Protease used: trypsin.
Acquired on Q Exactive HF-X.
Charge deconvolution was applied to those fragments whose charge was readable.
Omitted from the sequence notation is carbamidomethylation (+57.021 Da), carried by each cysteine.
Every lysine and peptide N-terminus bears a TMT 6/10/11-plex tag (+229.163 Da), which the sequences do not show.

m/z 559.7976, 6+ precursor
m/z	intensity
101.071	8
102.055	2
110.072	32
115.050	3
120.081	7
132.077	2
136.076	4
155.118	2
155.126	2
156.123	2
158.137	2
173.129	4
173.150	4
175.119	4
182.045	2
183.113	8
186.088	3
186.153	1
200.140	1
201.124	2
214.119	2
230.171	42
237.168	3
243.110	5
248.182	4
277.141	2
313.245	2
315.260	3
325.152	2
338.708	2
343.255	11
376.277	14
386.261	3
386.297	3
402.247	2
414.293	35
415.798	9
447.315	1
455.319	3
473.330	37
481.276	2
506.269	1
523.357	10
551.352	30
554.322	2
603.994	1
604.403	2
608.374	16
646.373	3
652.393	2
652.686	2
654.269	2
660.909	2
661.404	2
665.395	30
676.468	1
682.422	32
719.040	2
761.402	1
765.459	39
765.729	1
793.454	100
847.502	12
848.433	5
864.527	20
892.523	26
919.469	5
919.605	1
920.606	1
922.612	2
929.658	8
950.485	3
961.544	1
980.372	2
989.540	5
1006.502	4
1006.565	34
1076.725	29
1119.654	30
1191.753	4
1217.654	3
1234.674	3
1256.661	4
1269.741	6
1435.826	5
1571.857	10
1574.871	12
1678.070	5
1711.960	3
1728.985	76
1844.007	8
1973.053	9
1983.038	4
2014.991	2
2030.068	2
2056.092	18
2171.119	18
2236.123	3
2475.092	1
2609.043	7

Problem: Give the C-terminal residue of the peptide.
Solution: K, that is, lysine.

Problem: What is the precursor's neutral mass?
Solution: 3352.742 Da, which is the difference m/z − 1.00728 multiplied by 6.

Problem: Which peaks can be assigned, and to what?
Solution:
  376.277 y1 +K
  473.330 y2 +P
  237.168 y2(2+)
  415.798 y3(2+) +K
  929.658 y4 +V
  1076.725 y5 +F
  1191.753 y6 +D
  1435.826 y8 +DE
  1728.985 y10 +HR
  1844.007 y11 +D
  1973.053 y12 +E
  343.255 b1 +L
  414.293 b2 +A
  551.352 b3 +H
  608.374 b4 +G
  665.395 b5 +G
  793.454 b6 +Q
  892.523 b7 +V
  1006.565 b8 +N
  1119.654 b9 +L
  1234.674 b10 +D
  455.319 y2-H2O
  652.393 y7-NH3(2+)
  1711.960 y10-NH3
  2056.092 y13-CH4SO
  2171.119 y14-CH4SO
  989.540 b8-NH3
  1217.654 b10-NH3
  315.260 a1
  386.297 a2
  523.357 a3
  765.459 a6
  864.527 a7
  115.050 GG internal
  186.088 GQ internal
  214.119 VN internal
  243.110 GGQ internal
  604.403 FVK internal
  101.071 immonium Q
  102.055 immonium E
  110.072 immonium H
  120.081 immonium F
  230.171 intact tag

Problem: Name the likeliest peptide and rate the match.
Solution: LAHGGQVNLDM(ox)EDHRDEDFVKPK
Conf.: very strong
Also possible: none close

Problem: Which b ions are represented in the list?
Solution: b1, b2, b3, b4, b5, b6, b7, b8, b9 and b10.

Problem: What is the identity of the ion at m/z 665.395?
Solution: The peak at m/z 665.395 is assigned to b5, which represents the first 5 residues (LAHGG), charge 1+.

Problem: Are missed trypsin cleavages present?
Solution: After R15; 1 in total.

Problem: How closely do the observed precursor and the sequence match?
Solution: Theoretical m/z = 559.7980, thus error = -0.7 ppm.